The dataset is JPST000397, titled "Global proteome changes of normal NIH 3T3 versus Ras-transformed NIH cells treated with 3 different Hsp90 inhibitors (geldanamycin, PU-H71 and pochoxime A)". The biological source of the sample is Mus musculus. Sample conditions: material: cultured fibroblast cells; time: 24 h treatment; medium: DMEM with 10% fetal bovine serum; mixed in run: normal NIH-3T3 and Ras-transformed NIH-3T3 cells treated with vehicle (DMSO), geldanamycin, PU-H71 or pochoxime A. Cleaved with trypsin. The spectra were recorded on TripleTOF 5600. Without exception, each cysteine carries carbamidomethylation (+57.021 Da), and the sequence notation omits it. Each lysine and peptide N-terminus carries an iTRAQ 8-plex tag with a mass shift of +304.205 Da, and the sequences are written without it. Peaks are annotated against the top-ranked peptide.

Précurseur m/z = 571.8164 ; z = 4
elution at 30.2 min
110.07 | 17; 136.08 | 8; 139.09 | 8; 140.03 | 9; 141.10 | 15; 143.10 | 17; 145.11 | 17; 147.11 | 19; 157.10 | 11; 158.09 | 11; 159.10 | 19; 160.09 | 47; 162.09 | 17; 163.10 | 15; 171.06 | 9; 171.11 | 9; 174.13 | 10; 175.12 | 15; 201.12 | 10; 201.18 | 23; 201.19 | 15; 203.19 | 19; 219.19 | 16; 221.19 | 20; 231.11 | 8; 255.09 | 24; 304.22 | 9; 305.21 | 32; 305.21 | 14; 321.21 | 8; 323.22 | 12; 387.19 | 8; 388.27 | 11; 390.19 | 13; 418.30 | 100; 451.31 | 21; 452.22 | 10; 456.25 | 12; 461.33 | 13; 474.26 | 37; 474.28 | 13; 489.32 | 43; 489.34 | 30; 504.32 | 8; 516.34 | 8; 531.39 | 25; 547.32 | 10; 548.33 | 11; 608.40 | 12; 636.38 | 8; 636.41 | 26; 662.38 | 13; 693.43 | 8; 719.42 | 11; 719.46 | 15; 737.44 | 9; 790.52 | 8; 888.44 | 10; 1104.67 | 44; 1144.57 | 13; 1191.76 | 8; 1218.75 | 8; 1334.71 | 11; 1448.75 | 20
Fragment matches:
474.26: y4
504.32: y6++ +TK
1104.67: y7 +P
1448.75: y10 +DDN
418.30: b1 +L
489.34: b2 +A
636.41: b3 +F
737.44: b4 +T
158.09: y1-NH3
456.25: y4-H2O
461.33: a2
608.40: a3
305.21: cleaved tag
Best hit: LAFTVDDNPTKPTTR
Match confidence: probable, 90%
Other possibilities: -
Chemical formula: C87[13C]14H166N26[15N]2O31
Share of listed intensity explained: 31%
Bond coverage: 8 of 14
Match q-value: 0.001
Protein match: WW domain-containing oxidoreductase (Wwox, Q91WL8)
Protein positions: 90-104
Residues whose order the peaks leave open: D6-N8, T10-K11, P12-R15